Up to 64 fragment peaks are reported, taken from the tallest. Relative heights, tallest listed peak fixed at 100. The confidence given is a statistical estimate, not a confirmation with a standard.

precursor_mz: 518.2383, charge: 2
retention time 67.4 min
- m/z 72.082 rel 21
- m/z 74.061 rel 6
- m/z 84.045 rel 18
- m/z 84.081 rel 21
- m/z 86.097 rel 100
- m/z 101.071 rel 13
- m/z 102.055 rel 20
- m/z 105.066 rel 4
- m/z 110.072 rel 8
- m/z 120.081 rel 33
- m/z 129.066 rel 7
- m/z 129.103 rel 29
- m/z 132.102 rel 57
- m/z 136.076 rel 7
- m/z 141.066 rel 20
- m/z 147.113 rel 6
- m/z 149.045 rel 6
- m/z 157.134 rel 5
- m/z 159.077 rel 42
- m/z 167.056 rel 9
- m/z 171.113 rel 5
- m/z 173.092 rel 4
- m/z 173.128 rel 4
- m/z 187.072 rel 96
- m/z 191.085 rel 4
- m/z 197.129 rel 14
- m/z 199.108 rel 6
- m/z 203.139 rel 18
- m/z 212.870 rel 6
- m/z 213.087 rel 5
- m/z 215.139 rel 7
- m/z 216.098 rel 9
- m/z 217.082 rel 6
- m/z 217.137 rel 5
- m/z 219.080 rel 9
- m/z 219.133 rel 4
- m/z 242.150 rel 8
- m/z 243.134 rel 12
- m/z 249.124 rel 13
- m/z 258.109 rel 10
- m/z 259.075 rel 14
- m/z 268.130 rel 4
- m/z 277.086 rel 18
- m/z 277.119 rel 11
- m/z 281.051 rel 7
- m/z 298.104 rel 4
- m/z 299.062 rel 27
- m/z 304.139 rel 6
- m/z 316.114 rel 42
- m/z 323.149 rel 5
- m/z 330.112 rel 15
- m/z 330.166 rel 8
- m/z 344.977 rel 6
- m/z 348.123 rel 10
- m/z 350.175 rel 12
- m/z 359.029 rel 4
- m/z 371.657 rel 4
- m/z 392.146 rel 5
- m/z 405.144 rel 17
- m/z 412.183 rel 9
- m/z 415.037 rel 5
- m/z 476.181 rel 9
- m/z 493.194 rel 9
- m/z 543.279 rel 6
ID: GEEIGAEM[Oxidation]AL [0.99]
Formula: C42H70N10O18S
Precursor error: +2.9 ppm
Cleavages seen: 5 of 9
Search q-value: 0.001
Observed mass: 1034.462 Da
Order not shown by the fragments: G1-E2, I4-E7
Peak annotations:
| m/z | ion |
|---|---|
| 84.045 | E-18 immonium |
| 86.097 | L/I immonium |
| 102.055 | E immonium |
| 132.102 | y1 |
| 159.077 | a2 |
| 187.072 | b2 |
| 203.139 | y2 |
| 242.150 | IGA internal |
| 258.109 | GAE internal |
| 298.104 | b3-18 |
| 316.114 | b3 |
| 330.112 | AEM[Oxidation]-18 internal |
| 348.123 | AEM[Oxidation] internal |
| 350.175 | y3 |
| 405.144 | GAEM[Oxidation] internal |
| 543.279 | y6-64 |

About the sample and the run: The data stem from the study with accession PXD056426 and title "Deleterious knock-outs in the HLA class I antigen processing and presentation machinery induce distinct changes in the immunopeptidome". The sample was prepared from Homo sapiens. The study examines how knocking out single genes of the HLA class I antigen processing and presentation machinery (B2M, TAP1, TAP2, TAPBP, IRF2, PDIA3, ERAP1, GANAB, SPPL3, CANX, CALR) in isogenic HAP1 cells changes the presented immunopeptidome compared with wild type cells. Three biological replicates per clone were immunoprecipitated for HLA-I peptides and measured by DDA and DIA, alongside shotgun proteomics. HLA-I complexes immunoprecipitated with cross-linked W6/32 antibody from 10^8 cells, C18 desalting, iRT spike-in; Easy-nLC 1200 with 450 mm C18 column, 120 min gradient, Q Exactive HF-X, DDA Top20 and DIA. Recorded for this sample: strain: HAP1; material: cultured cells; extract: HLA class I immunopeptides (W6/32 immunoprecipitation). There was no protease digestion in this experiment. Acquired with HCD fragmentation.